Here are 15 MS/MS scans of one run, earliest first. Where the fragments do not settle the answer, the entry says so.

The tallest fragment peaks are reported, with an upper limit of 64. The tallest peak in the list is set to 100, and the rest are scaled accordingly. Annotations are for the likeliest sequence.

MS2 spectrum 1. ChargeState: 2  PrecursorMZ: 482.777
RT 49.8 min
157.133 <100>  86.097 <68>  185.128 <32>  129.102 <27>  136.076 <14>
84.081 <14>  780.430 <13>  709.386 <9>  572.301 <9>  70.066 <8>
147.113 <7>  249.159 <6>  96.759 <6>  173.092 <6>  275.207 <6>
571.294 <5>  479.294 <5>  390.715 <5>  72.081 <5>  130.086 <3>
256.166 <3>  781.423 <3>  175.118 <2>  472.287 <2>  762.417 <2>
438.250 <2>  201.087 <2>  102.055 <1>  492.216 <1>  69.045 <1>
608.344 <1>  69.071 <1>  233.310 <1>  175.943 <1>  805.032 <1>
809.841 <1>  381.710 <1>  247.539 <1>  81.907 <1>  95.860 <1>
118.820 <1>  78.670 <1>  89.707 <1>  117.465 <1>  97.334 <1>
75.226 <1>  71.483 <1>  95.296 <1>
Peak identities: 147.113 y1+ +K | 275.207 y2+ +K | 479.294 y4+ +GF | 608.344 y5+ +E | 709.386 y6+ +T | 780.430 y7+ +A | 390.715 y7++ | 185.128 b2+ +AI | 256.166 b3+ +A | 129.102 y1-H2O+ | 130.086 y1-NH3+ | 762.417 y7-H2O+ | 381.710 y7-H2O++ | 438.250 y8-H2O++ | 157.133 a2+ | 173.092 internal AT | 84.081 immonium K-NH3 | 86.097 immonium L/I | 102.055 immonium E
Possible sequences:
1. AIATEGFKK - near certain, 99%
Calculated mass: 963.5389 Da
Backbone bonds with an ion: 6 of 8

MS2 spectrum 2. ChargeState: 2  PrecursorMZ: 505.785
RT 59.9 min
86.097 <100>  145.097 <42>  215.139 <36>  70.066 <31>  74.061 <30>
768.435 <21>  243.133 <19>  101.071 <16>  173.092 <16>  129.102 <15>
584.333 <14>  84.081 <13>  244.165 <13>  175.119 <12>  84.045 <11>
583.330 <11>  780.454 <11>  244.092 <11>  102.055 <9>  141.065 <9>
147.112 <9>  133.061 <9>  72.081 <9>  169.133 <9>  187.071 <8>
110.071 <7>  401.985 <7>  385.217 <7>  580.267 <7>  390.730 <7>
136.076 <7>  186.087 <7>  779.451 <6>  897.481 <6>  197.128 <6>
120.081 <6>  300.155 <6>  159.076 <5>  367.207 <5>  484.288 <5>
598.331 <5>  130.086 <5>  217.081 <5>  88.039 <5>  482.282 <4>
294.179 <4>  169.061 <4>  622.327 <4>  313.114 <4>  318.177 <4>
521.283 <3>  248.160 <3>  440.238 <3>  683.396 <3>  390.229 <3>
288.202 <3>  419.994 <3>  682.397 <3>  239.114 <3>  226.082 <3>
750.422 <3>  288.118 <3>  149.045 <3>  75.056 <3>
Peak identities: 147.112 y1+ +K | 248.160 y2+ +T | 385.217 y3+ +H | 484.288 y4+ +V | 598.331 y5+ +N | 768.435 y7+ +GL | 897.481 y8+ +E | 243.133 b2+ +IE | 300.155 b3+ +G | 129.102 y1-H2O+ | 130.086 y1-NH3+ | 367.207 y3-H2O+ | 750.422 y7-H2O+ | 440.238 y8-H2O++ | 215.139 a2+ | 72.081 immonium V | 74.061 immonium T | 84.045 immonium E-H2O | 84.081 immonium K-NH3 | 86.097 immonium L/I | 102.055 immonium E | 110.071 immonium H
Possible sequences:
1. IEGLNVHTK - near certain, 99%
Calculated mass: 1009.5556 Da
Backbone bonds with an ion: 8 of 8
Likely also present: TADQSETPVTGHIR (3+, m/z 504.59): 173.092 b2+ | 175.119 y1+ | 288.118 b3+ | 288.202 y2+ | 482.282 y4+ | 583.330 y5+ | 682.397 y6+ | 779.451 y7+

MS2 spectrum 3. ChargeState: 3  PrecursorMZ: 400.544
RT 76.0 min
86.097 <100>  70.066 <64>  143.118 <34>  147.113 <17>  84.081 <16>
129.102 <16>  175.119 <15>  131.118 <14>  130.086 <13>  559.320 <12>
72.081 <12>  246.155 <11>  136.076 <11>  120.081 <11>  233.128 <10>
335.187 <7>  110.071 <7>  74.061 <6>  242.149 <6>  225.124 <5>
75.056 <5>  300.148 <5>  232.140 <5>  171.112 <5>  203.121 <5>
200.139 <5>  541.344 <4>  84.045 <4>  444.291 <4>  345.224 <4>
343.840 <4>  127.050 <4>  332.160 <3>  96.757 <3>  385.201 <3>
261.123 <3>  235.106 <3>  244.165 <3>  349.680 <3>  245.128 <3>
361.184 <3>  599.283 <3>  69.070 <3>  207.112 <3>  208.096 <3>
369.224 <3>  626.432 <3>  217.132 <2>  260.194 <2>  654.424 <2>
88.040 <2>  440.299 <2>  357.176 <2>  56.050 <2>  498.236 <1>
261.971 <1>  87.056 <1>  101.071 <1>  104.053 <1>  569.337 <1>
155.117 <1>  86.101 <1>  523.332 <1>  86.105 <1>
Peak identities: 175.119 y1+ +R | 246.155 y2+ +A | 361.184 y3+ +D | 498.236 y4+ +H | 599.283 y5+ +T | 300.148 y5++ | 349.680 y6++ +V | 385.201 y7++ +A | 343.840 y9+++ +PY | 171.112 b2+ +GI | 143.118 a2+ | 207.112 internal YA-CO | 233.128 internal PY-CO | 235.106 internal YA | 261.123 internal PY | 332.160 internal PYA | 70.066 immonium P | 72.081 immonium V | 74.061 immonium T | 86.097 immonium L/I | 88.040 immonium D | 110.071 immonium H | 136.076 immonium Y
Possible sequences:
1. GIPYAVTHDAR - near certain, 99%
Calculated mass: 1198.6095 Da
Backbone bonds with an ion: 8 of 10

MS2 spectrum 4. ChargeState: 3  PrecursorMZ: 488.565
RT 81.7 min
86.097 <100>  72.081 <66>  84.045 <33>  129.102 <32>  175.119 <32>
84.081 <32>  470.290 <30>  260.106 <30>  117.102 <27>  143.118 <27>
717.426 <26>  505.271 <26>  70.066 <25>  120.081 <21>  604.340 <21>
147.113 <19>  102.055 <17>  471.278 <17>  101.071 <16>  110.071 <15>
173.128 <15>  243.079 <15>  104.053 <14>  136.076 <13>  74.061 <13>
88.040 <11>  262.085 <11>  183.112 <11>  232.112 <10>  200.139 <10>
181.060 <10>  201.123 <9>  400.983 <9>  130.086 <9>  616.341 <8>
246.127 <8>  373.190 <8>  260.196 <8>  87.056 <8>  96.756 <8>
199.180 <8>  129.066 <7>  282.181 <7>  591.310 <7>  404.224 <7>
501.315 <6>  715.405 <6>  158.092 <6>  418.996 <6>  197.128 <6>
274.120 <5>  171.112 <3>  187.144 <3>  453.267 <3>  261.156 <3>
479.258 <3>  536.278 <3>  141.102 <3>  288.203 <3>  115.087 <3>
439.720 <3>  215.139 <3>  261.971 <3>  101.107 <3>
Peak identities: 147.113 y1+ +K | 74.061 y1++ | 591.310 y6+ | 129.102 y1-H2O+ | 130.086 y1-NH3+ | 87.056 a1+ | 200.139 a2+ | 72.081 immonium V | 84.045 immonium E-H2O | 84.081 immonium K-NH3 | 86.097 immonium L/I | 101.071 immonium Q | 101.107 immonium K | 102.055 immonium E | 104.053 immonium M
Possible sequences:
1. NLQEQMESGSNVK - toss-up, 60%
Likely also present: VC(+57.02)LVTGATR (2+, m/z 488.77): 175.119 y1+ | 260.106 b2+ | 373.190 b3+ | 404.224 y4+ | 505.271 y5+ | 604.340 y6+ | 717.426 y7+

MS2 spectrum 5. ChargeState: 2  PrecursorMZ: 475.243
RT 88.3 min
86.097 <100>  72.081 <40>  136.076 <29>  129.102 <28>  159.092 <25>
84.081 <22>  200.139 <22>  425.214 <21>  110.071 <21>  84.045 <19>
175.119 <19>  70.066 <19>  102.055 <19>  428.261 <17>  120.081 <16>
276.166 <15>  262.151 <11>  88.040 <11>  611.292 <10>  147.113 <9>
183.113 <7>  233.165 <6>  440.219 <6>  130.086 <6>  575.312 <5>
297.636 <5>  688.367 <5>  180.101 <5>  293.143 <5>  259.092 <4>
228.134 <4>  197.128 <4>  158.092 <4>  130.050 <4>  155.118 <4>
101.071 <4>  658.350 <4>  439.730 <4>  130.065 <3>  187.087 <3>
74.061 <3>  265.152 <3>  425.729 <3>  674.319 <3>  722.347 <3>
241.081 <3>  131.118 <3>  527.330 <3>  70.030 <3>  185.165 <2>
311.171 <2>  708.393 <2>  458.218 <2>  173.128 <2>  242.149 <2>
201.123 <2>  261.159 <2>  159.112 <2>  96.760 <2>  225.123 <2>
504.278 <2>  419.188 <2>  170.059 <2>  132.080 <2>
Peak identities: 175.119 y1+ +R | 276.166 y2+ +T | 504.278 y4+ +LD | 575.312 y5+ +A | 722.347 y6+ +M(+15.99) | 228.134 b2+ +NL | 674.319 b6+ | 158.092 y1-NH3+ | 658.350 y6-CH4SO+ | 311.171 b3-CH4SO+ | 200.139 a2+ | 74.061 immonium T | 86.097 immonium L/I | 88.040 immonium D
Possible sequences:
1. NLM(+15.99)ALDTR - near certain, 99%
Calculated mass: 948.4699 Da
Backbone bonds with an ion: 5 of 7

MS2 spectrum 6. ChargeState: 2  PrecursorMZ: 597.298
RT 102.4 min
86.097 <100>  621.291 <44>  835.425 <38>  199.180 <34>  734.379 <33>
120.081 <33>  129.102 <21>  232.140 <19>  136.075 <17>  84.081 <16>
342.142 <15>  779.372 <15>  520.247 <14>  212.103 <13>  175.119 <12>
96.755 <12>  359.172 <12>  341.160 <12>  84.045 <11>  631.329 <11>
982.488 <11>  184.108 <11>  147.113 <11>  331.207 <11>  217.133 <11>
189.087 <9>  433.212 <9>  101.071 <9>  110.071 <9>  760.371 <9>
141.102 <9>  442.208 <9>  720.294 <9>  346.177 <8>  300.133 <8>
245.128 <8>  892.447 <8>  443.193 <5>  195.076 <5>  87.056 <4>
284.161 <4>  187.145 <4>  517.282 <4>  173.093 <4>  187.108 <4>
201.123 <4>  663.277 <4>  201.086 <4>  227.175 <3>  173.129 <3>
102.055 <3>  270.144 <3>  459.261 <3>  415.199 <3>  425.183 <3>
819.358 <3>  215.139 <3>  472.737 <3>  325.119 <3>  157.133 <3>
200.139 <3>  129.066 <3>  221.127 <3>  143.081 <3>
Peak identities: 175.119 y1+ +R | 346.177 y3+ +GN | 433.212 y4+ +S | 520.247 y5+ +S | 621.291 y6+ +T | 734.379 y7+ +I | 835.425 y8+ +T | 982.488 y9+ +F | 212.103 b2+ +NP | 359.172 b3+ +F | 415.199 y4-H2O+ | 195.076 b2-NH3+ | 341.160 b3-H2O+ | 342.142 b3-NH3+ | 442.208 b4-H2O+ | 443.193 b4-NH3+ | 87.056 a1+ | 184.108 a2+ | 187.145 internal TI-CO | 189.087 internal TS | 215.139 internal TI | 217.133 internal PF-CO | 245.128 internal PF | 459.261 internal PFTI | 86.097 immonium L/I | 120.081 immonium F
Possible sequences:
1. NPFTITSSGNR - near certain, 99%
Calculated mass: 1192.5836 Da
Backbone bonds with an ion: 8 of 10

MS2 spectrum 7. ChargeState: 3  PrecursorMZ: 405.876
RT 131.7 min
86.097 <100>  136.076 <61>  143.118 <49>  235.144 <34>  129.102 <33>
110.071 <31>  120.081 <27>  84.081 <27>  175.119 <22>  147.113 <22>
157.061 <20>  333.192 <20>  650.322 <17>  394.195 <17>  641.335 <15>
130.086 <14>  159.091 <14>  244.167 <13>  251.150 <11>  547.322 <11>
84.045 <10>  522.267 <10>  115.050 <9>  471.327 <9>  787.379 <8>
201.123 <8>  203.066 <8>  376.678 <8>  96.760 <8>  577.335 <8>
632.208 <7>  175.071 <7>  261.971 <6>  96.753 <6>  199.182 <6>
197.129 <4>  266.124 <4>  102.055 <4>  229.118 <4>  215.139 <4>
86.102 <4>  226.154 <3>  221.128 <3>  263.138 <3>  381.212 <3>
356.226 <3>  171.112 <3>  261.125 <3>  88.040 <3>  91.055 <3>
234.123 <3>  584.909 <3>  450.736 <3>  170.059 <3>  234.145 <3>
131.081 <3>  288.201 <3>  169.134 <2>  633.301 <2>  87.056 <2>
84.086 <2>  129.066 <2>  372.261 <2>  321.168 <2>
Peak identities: 175.119 y1+ +R | 522.267 y4+ +AFE | 650.322 y5+ +Q | 787.379 y6+ +H | 394.195 y6++ | 450.736 y7++ +L | 203.066 b2+ +SD | 633.301 y5-NH3+ | 175.071 a2+ | 84.045 immonium E-H2O | 86.097 immonium L/I | 88.040 immonium D | 102.055 immonium E | 110.071 immonium H | 120.081 immonium F
Possible sequences:
1. SDILHQAFER - near certain, 99%
Calculated mass: 1214.6044 Da
Backbone bonds with an ion: 6 of 9

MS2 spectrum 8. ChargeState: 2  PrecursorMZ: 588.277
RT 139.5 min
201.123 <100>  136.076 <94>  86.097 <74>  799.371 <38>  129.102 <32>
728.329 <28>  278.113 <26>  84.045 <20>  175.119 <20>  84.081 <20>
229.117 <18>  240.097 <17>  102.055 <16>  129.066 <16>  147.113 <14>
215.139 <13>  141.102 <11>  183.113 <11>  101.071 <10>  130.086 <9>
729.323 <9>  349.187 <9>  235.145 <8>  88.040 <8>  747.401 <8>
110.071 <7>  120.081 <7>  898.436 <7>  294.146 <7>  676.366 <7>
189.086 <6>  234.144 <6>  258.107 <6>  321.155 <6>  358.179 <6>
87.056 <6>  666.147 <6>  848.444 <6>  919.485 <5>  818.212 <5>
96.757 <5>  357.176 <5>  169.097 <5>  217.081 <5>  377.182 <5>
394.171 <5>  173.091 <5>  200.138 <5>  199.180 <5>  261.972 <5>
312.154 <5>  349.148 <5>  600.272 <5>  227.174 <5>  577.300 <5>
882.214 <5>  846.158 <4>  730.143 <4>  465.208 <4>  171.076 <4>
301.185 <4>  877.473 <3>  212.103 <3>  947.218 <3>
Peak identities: 175.119 y1+ +R | 600.272 y4+ +YFD | 728.329 y6+ +GA | 799.371 y7+ +A | 898.436 y8+ +V | 278.113 b3+ +GGY | 377.182 b4+ +V | 87.056 a2+ | 349.187 a4+ | 88.040 immonium D | 120.081 immonium F | 136.076 immonium Y
Possible sequences:
1. GGYVAGAYFDR - near certain, 99%
Calculated mass: 1174.5407 Da
Backbone bonds with an ion: 5 of 10

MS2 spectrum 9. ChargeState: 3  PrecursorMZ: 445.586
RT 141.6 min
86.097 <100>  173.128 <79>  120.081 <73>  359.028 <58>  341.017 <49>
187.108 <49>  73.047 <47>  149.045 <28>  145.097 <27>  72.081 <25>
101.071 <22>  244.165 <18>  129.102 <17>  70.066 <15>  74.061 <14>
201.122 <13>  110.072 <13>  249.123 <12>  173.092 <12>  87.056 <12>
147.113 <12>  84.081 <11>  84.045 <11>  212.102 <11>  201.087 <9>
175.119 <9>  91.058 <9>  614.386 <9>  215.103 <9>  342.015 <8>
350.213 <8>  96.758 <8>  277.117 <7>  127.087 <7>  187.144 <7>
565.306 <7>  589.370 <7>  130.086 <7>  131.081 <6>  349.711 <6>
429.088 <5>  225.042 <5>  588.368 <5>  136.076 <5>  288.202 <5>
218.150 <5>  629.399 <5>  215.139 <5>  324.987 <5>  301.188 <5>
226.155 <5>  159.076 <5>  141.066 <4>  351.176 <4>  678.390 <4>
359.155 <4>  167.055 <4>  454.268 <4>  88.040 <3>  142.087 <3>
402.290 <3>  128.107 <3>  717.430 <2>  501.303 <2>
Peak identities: 147.113 y1+ +K | 74.061 y1++ | 244.165 y2+ +P | 454.268 y9++ | 215.103 b2+ +DV | 129.102 y1-H2O+ | 130.086 y1-NH3+ | 226.155 y2-H2O+ | 88.040 a1+ | 187.108 a2+ | 351.176 internal AAAH | 70.066 immonium P | 72.081 immonium V | 84.081 immonium K-NH3 | 86.097 immonium L/I | 110.072 immonium H
Possible sequences:
1. DVAAAHIAGLTAPK - very likely, 85%
Calculated mass: 1333.7354 Da
Backbone bonds with an ion: 4 of 13

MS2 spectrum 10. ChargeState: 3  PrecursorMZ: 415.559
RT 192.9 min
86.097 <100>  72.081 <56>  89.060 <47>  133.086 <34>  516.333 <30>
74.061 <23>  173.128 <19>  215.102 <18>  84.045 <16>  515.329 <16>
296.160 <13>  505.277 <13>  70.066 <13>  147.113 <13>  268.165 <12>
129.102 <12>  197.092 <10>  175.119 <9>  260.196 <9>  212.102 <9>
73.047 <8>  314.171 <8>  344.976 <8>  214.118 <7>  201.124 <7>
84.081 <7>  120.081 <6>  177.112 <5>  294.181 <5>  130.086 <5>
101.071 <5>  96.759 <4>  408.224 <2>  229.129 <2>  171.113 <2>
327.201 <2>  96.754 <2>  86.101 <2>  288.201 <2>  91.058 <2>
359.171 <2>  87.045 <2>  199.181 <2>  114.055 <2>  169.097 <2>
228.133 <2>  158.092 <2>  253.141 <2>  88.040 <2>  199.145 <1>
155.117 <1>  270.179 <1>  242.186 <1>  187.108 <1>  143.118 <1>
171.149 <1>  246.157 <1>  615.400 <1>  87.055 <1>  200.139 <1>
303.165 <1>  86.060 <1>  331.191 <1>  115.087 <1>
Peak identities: 147.113 y1+ +K | 74.061 y1++ | 294.181 y2+ +F | 408.224 y3+ +N | 505.277 y4+ +P | 253.141 y4++ | 214.118 b2+ +VN | 327.201 b3+ +L | 129.102 y1-H2O+ | 130.086 y1-NH3+ | 197.092 b2-NH3+ | 143.118 internal LG-CO | 171.113 internal LG | 200.139 internal NL-CO | 212.102 internal PN | 228.133 internal NL | 359.171 internal PNF | 70.066 immonium P | 72.081 immonium V | 84.045 immonium Q-NH3 | 84.081 immonium K-NH3 | 86.097 immonium L/I | 87.055 immonium N | 88.040 immonium D | 101.071 immonium Q | 120.081 immonium F
Possible sequences:
1. VNLGDQLPNFK - near certain, 99%
Calculated mass: 1243.6561 Da
Backbone bonds with an ion: 6 of 10

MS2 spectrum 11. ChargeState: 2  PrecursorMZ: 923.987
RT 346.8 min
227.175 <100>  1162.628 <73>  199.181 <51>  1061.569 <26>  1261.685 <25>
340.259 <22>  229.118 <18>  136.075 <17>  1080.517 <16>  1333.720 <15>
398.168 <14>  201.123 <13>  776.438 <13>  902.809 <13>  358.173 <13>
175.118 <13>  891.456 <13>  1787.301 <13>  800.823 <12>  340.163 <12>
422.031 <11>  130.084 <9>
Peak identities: 175.118 y1+ +R | 776.438 y6+ | 891.456 y7+ +D | 1061.569 y9+ +GI | 1261.685 y11+ +VT | 229.118 b2+ +VE | 201.123 a2+
Possible sequences:
1. VESAGAAVTGIDFVLQNR - very likely, 90%
Calculated mass: 1845.9585 Da
Backbone bonds with an ion: 6 of 17

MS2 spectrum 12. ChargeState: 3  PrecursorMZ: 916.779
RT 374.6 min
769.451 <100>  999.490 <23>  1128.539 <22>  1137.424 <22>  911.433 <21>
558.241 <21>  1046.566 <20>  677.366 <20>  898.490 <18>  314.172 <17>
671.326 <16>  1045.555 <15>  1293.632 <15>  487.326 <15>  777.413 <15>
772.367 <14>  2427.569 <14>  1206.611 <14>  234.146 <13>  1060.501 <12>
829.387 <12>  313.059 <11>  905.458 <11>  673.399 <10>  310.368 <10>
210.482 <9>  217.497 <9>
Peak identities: 487.326 y4+ | 769.451 y7+ +PAN | 898.490 y8+ +E | 1045.555 y9+ +F | 829.387 b7+ | 999.490 b9+ +VA | 1128.539 b10+ +E | 772.367 b14++ | 911.433 b8-NH3+ | 314.172 internal AEI
Possible sequences:
1. AYHEQLSVAEITNSC(+57.02)FEPANQLVK - very likely, 90%
Calculated mass: 2747.3225 Da
Backbone bonds with an ion: 8 of 23

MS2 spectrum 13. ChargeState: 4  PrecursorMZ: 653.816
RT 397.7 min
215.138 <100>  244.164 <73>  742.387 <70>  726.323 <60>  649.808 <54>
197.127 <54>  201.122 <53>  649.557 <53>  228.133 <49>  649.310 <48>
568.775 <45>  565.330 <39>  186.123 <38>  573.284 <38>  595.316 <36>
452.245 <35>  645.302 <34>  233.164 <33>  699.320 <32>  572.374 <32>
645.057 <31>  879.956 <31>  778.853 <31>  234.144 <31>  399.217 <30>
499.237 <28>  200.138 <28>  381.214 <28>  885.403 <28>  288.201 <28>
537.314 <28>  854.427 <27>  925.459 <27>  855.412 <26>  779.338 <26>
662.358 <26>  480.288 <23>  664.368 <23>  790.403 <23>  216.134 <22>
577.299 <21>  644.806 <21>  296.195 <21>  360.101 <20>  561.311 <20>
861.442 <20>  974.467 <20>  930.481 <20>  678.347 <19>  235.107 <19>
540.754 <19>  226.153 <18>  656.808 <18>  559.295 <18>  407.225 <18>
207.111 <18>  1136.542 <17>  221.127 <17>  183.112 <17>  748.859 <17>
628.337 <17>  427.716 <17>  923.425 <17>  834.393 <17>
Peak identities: 234.144 y2+ +SK | 381.214 y3+ +F | 726.323 y6+ +SEE | 854.427 y7+ +K | 427.716 y7++ | 925.459 y8+ +A | 577.299 y10++ +DI | 699.320 y12++ +DE | 748.859 y13++ +V | 885.403 y16++ +GDT | 595.316 b5+ | 216.134 y2-H2O+ | 1136.542 y10-NH3+ | 568.775 y10-NH3++ | 678.347 b6-H2O+ | 499.237 b9-H2O++ | 656.808 b12-H2O++ | 778.853 b14-H2O++ | 779.338 b14-NH3++ | 215.138 a2+ | 649.310 p-H2O++++ | 649.557 p-NH3++++ | 360.101 internal DED | 649.808 p-NH3++++ iso1
Possible sequences:
1. EISKHTFGDTVDEDIAKSEEFSK - very likely, 90%
Calculated mass: 2611.2290 Da
Backbone bonds with an ion: 10 of 22

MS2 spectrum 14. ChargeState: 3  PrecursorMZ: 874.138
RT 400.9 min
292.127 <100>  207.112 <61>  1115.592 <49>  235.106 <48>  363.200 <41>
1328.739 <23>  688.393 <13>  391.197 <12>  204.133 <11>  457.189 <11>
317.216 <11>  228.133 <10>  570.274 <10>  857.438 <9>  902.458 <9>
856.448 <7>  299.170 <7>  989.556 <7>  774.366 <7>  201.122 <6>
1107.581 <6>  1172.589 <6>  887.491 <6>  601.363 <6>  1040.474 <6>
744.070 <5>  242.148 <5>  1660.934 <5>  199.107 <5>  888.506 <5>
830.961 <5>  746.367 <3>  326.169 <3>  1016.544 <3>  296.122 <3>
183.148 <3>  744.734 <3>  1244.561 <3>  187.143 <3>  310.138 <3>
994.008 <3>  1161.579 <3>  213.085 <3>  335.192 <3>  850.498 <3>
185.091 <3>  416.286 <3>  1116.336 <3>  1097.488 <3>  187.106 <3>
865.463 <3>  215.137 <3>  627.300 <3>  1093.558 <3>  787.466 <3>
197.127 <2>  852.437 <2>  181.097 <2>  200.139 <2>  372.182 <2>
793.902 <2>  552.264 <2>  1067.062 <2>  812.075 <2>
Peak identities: 204.133 y2+ +GK | 317.216 y3+ +L | 416.286 y4+ +V | 601.363 y6+ +GQ | 688.393 y7+ +S | 787.466 y8+ +V | 888.506 y9+ +T | 989.556 y10+ +T | 1328.739 y13+ +PLE | 830.961 y16++ +GFK | 1016.544 y19++ +EEL | 1067.062 y20++ +T | 1115.592 y21++ +P | 235.106 b2+ +SF | 292.127 b3+ +G | 391.197 b4+ +V | 187.106 y2-NH3+ | 207.112 a2+ | 363.200 a4+ | 181.097 internal PT-H2O | 197.127 internal VP | 199.107 internal PT | 200.139 internal QV-CO | 201.122 internal TV | 228.133 internal QV | 372.182 internal VSGQ | 457.189 internal PTEE | 570.274 internal PTEEL
Possible sequences:
1. SFGVPTEELGFKPLETTVSGQVLGK - near certain, 99%
Calculated mass: 2619.3796 Da
Backbone bonds with an ion: 15 of 24

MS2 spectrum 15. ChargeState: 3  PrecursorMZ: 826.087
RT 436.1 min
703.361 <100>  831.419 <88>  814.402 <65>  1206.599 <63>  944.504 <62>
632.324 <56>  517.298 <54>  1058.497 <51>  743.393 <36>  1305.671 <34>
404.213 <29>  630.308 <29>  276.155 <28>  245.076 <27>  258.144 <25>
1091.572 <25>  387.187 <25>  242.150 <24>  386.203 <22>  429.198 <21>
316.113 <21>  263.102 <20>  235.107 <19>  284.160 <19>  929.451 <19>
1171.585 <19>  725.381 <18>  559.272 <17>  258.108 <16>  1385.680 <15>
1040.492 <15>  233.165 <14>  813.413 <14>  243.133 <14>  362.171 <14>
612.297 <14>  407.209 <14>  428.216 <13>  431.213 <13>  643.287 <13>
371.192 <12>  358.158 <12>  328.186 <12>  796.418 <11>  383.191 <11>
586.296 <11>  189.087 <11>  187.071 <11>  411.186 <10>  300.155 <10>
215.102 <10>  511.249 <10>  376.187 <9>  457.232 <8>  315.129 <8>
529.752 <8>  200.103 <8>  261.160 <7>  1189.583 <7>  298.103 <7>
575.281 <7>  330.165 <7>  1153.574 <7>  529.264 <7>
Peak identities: 276.155 y2+ +EK | 404.213 y3+ +Q | 517.298 y4+ +L | 632.324 y5+ +D | 703.361 y6+ +A | 831.419 y7+ +Q | 944.504 y8+ +L | 1091.572 y9+ +F | 1206.599 y10+ +D | 1305.671 y11+ +V | 189.087 b2+ +TS | 431.213 b4+ +LE | 559.272 b5+ +Q | 630.308 b6+ +A | 743.393 b7+ +L | 929.451 b9+ +AD | 1058.497 b10+ +E | 1171.585 b11+ +I | 1385.680 b13+ +VD | 258.144 y2-H2O+ | 386.203 y3-H2O+ | 387.187 y3-NH3+ | 813.413 y7-H2O+ | 407.209 y7-H2O++ | 284.160 b3-H2O+ | 612.297 b6-H2O+ | 725.381 b7-H2O+ | 796.418 b8-H2O+ | 1040.492 b10-H2O+ | 1153.574 b11-H2O+ | 187.071 internal AD | 200.103 internal QA | 215.102 internal VD | 233.165 internal FL-CO | 235.107 internal DF-CO | 242.150 internal LQ | 243.133 internal LE | 245.076 internal DE | 258.108 internal EQ | 261.160 internal FL | 263.102 internal DF | 298.103 internal ADE-H2O | 300.155 internal LAD | 315.129 internal QAD | 316.113 internal ADE | 328.186 internal IVD | 330.165 internal SLE | 358.158 internal DEI | 362.171 internal VDF | 371.192 internal LEQ | 376.187 internal DFL | 428.216 internal LQAD | 429.198 internal LADE | 457.232 internal DEIV
Possible sequences:
1. TSLEQALADEIVDFLQADLQEK - near certain, 99%
Calculated mass: 2475.2381 Da
Backbone bonds with an ion: 17 of 21

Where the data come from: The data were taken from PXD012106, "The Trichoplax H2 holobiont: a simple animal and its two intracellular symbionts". Material from Trichoplax sp. H2 was analysed. Proteins were cut into peptides with trypsin. Fragmentation: HCD; instrument: Q Exactive.